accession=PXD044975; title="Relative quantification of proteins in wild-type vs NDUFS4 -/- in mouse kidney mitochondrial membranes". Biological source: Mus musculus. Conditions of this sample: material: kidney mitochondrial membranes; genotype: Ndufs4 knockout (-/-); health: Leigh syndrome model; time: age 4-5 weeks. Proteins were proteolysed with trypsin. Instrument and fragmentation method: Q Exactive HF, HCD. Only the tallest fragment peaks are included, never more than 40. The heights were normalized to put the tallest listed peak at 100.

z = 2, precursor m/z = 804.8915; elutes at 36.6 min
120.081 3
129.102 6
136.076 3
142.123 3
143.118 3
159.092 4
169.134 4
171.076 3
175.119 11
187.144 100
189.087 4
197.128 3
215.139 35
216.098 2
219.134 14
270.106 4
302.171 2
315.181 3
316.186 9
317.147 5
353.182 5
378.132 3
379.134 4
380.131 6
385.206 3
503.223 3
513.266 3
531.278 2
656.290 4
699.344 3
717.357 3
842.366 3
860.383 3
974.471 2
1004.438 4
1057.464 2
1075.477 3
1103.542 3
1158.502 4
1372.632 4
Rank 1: TITSQWKEEDATLS 0.90
PTMs: none | Formula: C69H109N17O27 | Calculated mass: 1607.7679 Da | Mass error: +0.4 ppm | Share of listed intensity explained: 73% | Backbone bonds with an ion: 6 of 13 | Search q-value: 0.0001 | Protein match: Methylmalonate-semialdehyde/malonate-semialdehyde dehydrogenase [acylating], mitochondrial (Aldh6a1, Q9EQ20) | Protein positions: 511-524 | Protein's organism: Mus musculus | Residues whose order the peaks leave open: T1-I2, S4-Q5, K7-E9, D10-T12, L13-S14
Fragment annotation: imm(W) = 159.092, TS-H2O internal = 171.076, a2 = 187.144, TS internal = 189.087, b2-H2O = 197.128, b2 = 215.139, SQ internal = 216.098, y2 = 219.134, y3-H2O = 302.171, WK internal = 315.181, b3 = 316.186, TSQ internal = 317.147, b4-H2O = 385.206, TSQW internal = 503.223, b5-H2O = 513.266, b5 = 531.278, b6-H2O = 699.344, b6 = 717.357, b9 = 1103.542, b12-H2O = 1372.632